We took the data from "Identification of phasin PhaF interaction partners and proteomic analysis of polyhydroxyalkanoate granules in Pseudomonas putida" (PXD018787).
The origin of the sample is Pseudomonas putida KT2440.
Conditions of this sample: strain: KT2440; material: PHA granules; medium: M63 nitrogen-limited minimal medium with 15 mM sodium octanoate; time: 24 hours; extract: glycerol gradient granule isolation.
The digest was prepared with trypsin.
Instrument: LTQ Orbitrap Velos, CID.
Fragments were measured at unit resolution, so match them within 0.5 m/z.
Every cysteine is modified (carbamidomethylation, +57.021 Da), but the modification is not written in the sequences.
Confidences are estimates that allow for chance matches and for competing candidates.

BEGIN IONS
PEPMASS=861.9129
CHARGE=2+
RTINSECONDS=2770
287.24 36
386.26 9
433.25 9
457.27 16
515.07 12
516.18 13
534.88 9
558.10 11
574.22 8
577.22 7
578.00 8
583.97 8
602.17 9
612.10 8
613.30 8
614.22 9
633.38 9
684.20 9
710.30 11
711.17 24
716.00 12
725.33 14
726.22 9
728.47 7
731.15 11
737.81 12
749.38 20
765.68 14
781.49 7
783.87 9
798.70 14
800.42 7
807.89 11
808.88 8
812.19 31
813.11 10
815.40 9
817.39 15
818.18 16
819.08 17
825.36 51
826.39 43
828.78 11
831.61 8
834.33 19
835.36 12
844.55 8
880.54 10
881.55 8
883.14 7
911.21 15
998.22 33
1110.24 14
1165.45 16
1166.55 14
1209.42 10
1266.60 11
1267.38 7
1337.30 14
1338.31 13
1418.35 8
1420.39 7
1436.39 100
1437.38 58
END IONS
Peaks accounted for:
mz,ion
287.24,y3+
386.26,y4+
515.07,y5+
725.33,y7+
812.19,y8+
1165.45,y11+
1266.60,y12+
457.27,b4+
558.10,b5+
911.21,b8+
998.22,b9+
1337.30,b12+
1436.39,b13+
883.14,a8+
813.11,y8+ 13C
1166.55,y11+ 13C
1338.31,b12+ 13C
1437.38,b13+ 13C
Putative IDs:
#1 QQAETPQQSPLEVPGN 0.90
PTMs: none | Mass error: -6.3 ppm | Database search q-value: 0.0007 | Taxon: Pseudomonas putida | Measured neutral mass: 1721.811 Da